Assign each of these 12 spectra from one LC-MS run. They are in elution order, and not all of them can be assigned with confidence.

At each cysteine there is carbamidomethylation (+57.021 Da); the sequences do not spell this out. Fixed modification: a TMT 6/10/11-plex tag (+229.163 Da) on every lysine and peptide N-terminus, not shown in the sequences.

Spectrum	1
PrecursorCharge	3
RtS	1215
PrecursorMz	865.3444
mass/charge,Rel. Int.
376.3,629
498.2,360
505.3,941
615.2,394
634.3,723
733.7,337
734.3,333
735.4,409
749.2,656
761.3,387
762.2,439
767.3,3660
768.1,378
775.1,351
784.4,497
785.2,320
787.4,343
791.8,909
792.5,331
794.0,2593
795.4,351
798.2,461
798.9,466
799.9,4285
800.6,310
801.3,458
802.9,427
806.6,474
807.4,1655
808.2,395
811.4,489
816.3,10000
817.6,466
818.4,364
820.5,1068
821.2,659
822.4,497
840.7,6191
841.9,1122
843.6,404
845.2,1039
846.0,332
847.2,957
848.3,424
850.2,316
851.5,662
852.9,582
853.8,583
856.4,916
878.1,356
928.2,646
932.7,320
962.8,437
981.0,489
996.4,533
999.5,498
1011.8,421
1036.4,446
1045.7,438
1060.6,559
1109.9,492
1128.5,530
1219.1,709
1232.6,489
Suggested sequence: unknown

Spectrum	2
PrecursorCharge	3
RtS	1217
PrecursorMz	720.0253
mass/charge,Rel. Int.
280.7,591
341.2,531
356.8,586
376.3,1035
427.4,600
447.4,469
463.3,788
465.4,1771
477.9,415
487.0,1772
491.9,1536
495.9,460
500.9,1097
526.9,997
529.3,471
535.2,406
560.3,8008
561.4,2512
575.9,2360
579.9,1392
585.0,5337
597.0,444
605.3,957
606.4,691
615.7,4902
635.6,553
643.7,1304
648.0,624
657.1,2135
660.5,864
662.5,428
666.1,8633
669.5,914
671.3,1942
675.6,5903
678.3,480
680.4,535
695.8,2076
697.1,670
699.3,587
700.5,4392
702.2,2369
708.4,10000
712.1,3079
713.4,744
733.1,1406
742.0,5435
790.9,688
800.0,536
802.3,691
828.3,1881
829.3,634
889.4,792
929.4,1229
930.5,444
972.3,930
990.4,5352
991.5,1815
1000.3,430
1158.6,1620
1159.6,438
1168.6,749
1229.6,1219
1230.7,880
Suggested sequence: PSDSVSSTPAATST[Phospho]PSK
Match confidence: moderate
Other candidates: PSDSVSSTPAATS[Phospho]TPSK (very low)
Assigned peaks, taking the likeliest candidate:
280.7	y3 2+
376.3	y1
463.3	y2
465.4	y6 2+
495.9	b8 2+
500.9	y7 2+
529.3	b3
535.2	b9-H2O 2+
560.3	y3
561.4	y3 isotope
575.9	y9-H2O 2+
579.9	b10 2+
585.0	y9 2+
615.7	b11 2+
635.6	y10 2+
657.1	b12-H2O 2+
666.1	b12 2+
700.5	b13-H2O 2+
790.9	b14-H2O 2+
802.3	b6
828.3	y5
829.3	y5 isotope
889.4	b7
929.4	y6
930.5	y6 isotope
990.4	b8
991.5	b8 isotope
1000.3	y7
1158.6	b10
1159.6	b10 isotope
1168.6	y9
1229.6	b11
1230.7	b11 isotope

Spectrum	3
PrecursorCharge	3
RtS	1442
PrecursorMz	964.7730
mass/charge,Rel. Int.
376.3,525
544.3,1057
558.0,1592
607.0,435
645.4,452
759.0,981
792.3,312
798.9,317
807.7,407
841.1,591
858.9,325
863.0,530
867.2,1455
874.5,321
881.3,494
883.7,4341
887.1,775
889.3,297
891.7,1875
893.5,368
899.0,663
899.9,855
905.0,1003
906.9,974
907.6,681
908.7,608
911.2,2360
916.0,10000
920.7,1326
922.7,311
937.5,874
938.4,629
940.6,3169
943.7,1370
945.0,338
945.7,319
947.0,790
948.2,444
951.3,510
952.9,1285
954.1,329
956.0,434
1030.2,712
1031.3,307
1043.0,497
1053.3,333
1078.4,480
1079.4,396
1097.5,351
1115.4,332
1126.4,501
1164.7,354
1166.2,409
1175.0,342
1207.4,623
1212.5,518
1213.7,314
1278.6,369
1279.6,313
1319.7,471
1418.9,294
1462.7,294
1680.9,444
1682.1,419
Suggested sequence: RASWAS[Phospho]EN[Deamidated]GETDAEGTQM[Oxidation]TPAK
Match confidence: high
Stretches of unproven order: R1-E7, G9-D12, A13-E14, G15-T16, Q17-M18, T19-A21
Assigned peaks:
376.3	y1
544.3	y3 or b3
558.0	b8-H3PO4 2+
607.0	b8 2+
645.4	y4
759.0	b12-H3PO4 2+
807.7	b12 2+
841.1	y14 2+
858.9	b14-H3PO4 2+
920.7	y6
951.3	b6-NH3
1078.4	y8
1097.5	b7
1212.5	b8
1278.6	y10
1279.6	y10 isotope
1680.9	y14
1682.1	y14 isotope

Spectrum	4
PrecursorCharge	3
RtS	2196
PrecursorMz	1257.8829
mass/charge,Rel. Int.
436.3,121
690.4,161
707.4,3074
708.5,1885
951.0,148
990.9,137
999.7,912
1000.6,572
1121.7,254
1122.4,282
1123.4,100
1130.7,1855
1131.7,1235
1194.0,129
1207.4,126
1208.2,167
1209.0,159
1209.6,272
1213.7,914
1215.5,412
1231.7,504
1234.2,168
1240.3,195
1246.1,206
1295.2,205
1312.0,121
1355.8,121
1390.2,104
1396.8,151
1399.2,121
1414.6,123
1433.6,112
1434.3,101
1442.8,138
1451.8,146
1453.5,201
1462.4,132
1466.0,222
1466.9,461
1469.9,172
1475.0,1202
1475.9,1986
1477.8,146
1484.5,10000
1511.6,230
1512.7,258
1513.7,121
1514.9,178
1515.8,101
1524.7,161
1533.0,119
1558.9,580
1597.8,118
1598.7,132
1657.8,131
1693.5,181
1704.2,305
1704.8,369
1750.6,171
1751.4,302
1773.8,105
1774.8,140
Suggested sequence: LNSSSSSSSNSSNEREDFDS[Phospho]TSSSSSTPPLQPR selected as M+1
Match confidence: very low
Other candidates: LNSSSSSSSNSSNEREDFDST[Phospho]SSSSSTPPLQPR selected as M+1 (very low); LNSSSSSSSNSSNEREDFDSTSSSSST[Phospho]PPLQPR selected as M+1 (very low); LNSSSSSSSNSSNEREDFDSTSSSS[Phospho]STPPLQPR selected as M+1 (very low)
Assigned peaks, taking the likeliest candidate:
707.4	y6
999.7	b17 2+
1121.7	b19-H2O 2+
1130.7	b19 2+
1213.7	b20 2+
1215.5	b21-H3PO4 2+
1475.0	y27-H2O 2+ or y27-NH3 2+
1511.6	y14
1512.7	y14 isotope

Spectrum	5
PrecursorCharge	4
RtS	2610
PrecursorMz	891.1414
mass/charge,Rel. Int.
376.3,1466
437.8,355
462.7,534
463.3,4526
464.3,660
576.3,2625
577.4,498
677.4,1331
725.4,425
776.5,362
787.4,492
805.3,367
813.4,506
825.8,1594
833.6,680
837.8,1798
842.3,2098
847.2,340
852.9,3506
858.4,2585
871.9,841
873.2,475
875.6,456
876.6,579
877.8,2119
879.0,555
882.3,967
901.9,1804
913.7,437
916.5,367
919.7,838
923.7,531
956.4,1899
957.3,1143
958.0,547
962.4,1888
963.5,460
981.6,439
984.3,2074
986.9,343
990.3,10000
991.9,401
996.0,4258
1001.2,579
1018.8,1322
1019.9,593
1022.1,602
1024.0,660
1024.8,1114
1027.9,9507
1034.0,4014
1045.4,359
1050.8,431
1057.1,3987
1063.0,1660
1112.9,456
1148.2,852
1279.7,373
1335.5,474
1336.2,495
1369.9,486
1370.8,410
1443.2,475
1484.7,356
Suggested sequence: no peptide assigned

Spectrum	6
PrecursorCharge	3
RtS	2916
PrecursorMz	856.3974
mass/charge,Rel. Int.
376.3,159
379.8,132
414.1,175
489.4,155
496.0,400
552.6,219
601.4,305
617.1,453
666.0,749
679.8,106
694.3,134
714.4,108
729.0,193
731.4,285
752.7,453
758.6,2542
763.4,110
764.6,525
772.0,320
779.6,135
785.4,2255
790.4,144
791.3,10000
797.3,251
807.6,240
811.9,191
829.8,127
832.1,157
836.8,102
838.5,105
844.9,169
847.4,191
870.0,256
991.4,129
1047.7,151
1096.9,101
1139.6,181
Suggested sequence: GNKS[Phospho]YLEGS[Phospho]S[Phospho]DNQLK
Match confidence: high
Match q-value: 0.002
Stretches of unproven order: G1-K3, S4-L6, G8-D11, N12-K15
Assigned peaks:
496.0	b5-H3PO4 2+
552.6	b6-H3PO4 2+
601.4	b6 2+
617.1	b7-H3PO4 2+
666.0	b7 2+
731.4	y4
758.6	b3
870.0	b11-H3PO4 2+

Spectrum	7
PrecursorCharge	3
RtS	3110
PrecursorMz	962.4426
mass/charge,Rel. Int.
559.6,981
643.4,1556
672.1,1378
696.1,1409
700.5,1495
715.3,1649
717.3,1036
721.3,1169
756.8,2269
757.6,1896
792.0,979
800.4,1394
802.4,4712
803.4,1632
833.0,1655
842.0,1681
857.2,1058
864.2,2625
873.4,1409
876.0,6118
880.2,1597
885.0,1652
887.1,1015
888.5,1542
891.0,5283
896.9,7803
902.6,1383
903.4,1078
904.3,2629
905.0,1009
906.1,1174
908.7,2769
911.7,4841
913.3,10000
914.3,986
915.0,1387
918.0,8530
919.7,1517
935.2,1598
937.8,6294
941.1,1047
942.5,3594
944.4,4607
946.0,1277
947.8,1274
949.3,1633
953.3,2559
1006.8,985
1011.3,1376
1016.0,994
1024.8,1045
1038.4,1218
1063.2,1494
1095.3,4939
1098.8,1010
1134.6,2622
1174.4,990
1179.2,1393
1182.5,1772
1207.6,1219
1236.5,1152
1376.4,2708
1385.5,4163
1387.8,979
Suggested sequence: GGNTGTSGGQAGPAGLST[Phospho]PSTSTSNNSLP selected as M+1
Match confidence: low
Other candidates: GGNTGTSGGQAGPAGLST[Phospho]PSTSTSNN[Deamidated]SLP (very low); GGNTGTSGGQAGPAGLS[Phospho]TPSTSTSNNSLP selected as M+1 (very low); GGNTGTSGGQAGPAGLST[Phospho]PSTSTSN[Deamidated]NSLP (very low)
Assigned peaks, taking the likeliest candidate:
672.1	b14 2+
700.5	b15 2+
715.3	y7-NH3
717.3	b6
800.4	b17 2+
842.0	b18-H3PO4 2+
891.0	b18 2+
1179.2	b25-H3PO4 2+
1385.5	b28 2+

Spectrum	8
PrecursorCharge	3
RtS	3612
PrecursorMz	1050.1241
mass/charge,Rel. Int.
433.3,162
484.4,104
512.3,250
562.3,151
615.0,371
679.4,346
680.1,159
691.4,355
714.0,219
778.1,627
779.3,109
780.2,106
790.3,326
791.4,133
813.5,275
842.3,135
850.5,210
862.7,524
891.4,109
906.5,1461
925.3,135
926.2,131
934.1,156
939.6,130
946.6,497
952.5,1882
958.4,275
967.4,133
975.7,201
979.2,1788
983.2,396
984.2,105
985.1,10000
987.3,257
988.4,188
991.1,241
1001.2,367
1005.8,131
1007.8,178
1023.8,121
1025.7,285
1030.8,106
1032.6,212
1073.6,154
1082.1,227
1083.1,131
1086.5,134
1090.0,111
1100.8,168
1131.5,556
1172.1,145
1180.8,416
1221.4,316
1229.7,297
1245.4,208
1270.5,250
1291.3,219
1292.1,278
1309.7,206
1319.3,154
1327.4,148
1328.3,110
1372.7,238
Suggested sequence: GPGAPGLAHLQES[Phospho]QAGS[Phospho]DT[Phospho]DVEEGK
Match confidence: high
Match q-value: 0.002
Stretches of unproven order: G1-A4, P5-A8, L10-E12, S13-A15, G16-D20, E22-K25
Assigned peaks:
512.3	b4
679.4	b12 2+
691.4	y4
714.0	b13-H3PO4 2+
778.1	b14-H3PO4 2+
790.3	y5
791.4	y5 isotope
813.5	b15-H3PO4 2+
850.5	b8
862.7	b15 2+
975.7	y15-H3PO4 2+
983.2	b18-H3PO4 2+
987.3	b9
1180.8	b21-H3PO4 2+
1229.7	b21 2+
1245.4	b22-H3PO4 2+
1309.7	b23-H3PO4 2+

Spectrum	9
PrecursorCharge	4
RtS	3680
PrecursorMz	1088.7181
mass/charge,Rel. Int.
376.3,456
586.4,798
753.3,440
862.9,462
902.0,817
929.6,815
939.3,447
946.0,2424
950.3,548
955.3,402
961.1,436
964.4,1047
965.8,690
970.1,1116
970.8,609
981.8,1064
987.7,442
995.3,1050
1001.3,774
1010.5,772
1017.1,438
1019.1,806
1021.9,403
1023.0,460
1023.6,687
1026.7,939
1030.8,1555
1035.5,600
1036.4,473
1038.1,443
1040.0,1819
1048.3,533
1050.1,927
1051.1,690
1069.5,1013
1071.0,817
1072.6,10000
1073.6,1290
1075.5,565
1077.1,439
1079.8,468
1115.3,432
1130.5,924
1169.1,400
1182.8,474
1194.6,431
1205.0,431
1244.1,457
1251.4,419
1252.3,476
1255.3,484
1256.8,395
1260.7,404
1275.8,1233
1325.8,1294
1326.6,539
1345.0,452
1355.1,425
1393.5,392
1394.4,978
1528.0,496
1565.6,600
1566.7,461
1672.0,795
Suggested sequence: CGSEVTTPENSSSPGMM[Oxidation]DMHDDNSNQSSIADAS[Phospho]PIK selected as M+1
Match confidence: very low
Other candidates: CGSEVTTPENSSSPGM[Oxidation]MDMHDDNSNQSSIADAS[Phospho]PIK selected as M+1 (very low); CGSEVTTPENSSSPGMMDM[Oxidation]HDDNSNQSSIADAS[Phospho]PIK selected as M+1 (very low)
Assigned peaks, taking the likeliest candidate:
376.3	y1
586.4	y3
753.3	y4
929.6	y23 3+
939.3	y6
964.4	b7
981.8	y25-H2O 3+ or y25-NH3 3+
1010.5	y7
1071.0	y18-H3PO4 2+
1393.5	y23 2+
1565.6	b13
1566.7	b13 isotope

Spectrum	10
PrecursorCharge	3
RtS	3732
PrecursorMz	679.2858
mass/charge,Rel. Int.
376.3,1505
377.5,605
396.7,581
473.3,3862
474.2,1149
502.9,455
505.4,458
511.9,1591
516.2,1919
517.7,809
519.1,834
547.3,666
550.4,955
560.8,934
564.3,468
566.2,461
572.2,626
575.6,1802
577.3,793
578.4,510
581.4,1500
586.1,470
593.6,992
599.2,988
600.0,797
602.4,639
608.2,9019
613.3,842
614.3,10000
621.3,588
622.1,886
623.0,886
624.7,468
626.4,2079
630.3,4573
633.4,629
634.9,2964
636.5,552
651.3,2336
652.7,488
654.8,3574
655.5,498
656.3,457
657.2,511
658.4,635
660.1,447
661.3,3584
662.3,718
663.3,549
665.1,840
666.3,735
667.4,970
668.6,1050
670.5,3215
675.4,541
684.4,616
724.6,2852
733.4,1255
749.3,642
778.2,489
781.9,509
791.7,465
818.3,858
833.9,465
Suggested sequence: FSIGDS[Phospho]PDSS[Phospho]T[Phospho]PK
Match confidence: low
Other candidates: FSIGDS[Phospho]PDS[Phospho]ST[Phospho]PK (very low); FSIGDS[Phospho]PDS[Phospho]S[Phospho]TPK (very low)
Assigned peaks, taking the likeliest candidate:
376.3	y1
473.3	y2
474.2	y2 isotope
560.8	y7 2+
577.3	b3
608.2	b9 2+
733.4	b11-H3PO4 2+
749.3	b5

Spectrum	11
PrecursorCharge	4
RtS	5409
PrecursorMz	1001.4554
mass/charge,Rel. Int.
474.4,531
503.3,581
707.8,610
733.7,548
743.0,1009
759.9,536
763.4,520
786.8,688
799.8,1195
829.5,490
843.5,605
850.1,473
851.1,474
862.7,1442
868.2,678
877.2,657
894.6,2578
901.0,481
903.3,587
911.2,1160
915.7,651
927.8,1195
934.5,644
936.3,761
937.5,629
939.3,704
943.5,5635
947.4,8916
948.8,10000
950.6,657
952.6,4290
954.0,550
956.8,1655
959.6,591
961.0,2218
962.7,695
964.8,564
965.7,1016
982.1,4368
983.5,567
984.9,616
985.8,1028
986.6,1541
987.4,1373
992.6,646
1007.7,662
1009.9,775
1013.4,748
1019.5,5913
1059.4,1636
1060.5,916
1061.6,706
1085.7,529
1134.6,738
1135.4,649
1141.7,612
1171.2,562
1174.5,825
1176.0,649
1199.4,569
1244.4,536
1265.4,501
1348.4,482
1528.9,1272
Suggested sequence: N[Deamidated]LLEENFEEHSM[Oxidation]S[Phospho]PEREMGNENIPSTVSTISR
Match confidence: low
Other candidates: NLLEEN[Deamidated]FEEHSM[Oxidation]S[Phospho]PEREMGNENIPSTVSTISR (very low); NLLEENFEEHSM[Oxidation]S[Phospho]PEREMGNENIPSTVSTISR selected as M+1 (very low)
Assigned peaks, taking the likeliest candidate:
763.4	y7
786.8	b11 2+
829.5	b5
862.7	b19 3+
894.6	b13-H3PO4 2+ or b20-H2O 3+
911.2	b21-H3PO4 3+
943.5	b6 or b14-H3PO4 2+
947.4	y9
982.1	b22 3+
1019.5	b23 3+
1059.4	y19 2+
1174.5	y11
1199.4	b17 2+
1528.9	b23 2+

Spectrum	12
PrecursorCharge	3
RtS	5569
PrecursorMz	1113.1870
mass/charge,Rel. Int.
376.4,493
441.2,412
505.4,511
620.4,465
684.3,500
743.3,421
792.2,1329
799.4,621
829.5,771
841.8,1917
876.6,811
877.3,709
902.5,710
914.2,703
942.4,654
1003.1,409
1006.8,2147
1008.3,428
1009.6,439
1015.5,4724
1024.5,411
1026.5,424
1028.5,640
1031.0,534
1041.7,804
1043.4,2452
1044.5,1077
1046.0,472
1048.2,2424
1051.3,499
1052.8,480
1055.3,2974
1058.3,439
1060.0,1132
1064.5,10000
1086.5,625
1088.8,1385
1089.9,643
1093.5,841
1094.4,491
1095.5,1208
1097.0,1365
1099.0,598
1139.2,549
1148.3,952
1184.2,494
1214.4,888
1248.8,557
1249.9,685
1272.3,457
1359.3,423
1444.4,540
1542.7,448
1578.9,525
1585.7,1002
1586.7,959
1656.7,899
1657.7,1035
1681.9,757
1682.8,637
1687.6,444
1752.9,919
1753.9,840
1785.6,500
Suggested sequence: LASPSGSTS[Phospho]SGLEVVAPEGTSAPGGGPGTLDDSA
Match confidence: very low
Other candidates: LAS[Phospho]PSGSTSSGLEVVAPEGTSAPGGGPGTLDDSA (very low); LASPSGSTSS[Phospho]GLEVVAPEGTSAPGGGPGTLDDSA (very low); LASPSGST[Phospho]SSGLEVVAPEGTSAPGGGPGTLDDSA (very low)
Assigned peaks, taking the likeliest candidate:
829.5	b7
876.6	b17-H3PO4 2+
1009.6	b19-H2O 2+
1043.4	y12
1044.5	y12 isotope
1060.0	b20-H2O 2+
1086.5	b10-H3PO4
1099.0	b22-H3PO4 2+
1139.2	b22-H2O 2+
1148.3	b22 2+
1359.3	b28 2+
1585.7	y18
1586.7	y18 isotope
1656.7	y19
1657.7	y19 isotope
1681.9	b15
1682.8	b15 isotope
1752.9	b16
1753.9	b16 isotope

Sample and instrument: This one is from Homo sapiens. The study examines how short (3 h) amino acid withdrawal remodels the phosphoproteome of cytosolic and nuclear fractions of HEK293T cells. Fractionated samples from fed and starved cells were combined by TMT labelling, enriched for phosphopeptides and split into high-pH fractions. Recorded for this sample: strain: HEK293T; material: cells; extract: phosphopeptide enrichment (Fe-NTA); fraction: 4. The sample was digested using trypsin. Fragmentation: CID; instrument: Orbitrap Fusion Lumos. Fragment m/z values are accurate only to about 0.5.